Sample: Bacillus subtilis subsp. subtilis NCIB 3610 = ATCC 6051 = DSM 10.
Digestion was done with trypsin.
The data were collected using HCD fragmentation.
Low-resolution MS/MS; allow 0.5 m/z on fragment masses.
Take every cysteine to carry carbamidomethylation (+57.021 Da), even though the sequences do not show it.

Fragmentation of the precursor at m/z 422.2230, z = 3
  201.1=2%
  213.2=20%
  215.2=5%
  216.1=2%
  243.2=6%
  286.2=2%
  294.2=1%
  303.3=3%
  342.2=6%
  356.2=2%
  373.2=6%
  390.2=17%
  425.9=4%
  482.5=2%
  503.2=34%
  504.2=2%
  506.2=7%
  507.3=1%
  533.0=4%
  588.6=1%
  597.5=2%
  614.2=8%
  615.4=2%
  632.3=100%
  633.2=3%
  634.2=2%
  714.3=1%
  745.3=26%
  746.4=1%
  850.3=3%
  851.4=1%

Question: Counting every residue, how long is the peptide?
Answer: It contains 11 residues.

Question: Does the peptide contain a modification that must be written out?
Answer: None to report.

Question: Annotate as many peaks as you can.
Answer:
y4	506.2
y7 +SEK	850.3
y7^2	425.9
y9^2 +TL	533.0
y6-18	745.3
y6-18^2	373.2
y4 13C	507.3
y6-18 13C	746.4
y7 13C	851.4

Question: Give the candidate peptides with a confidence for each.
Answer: AETLSEKPSFR (confidence 99%)

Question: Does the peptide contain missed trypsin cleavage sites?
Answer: None present.

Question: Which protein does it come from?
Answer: Abasic site processing protein YoqW (yoqW, O31916), residues 79 to 89.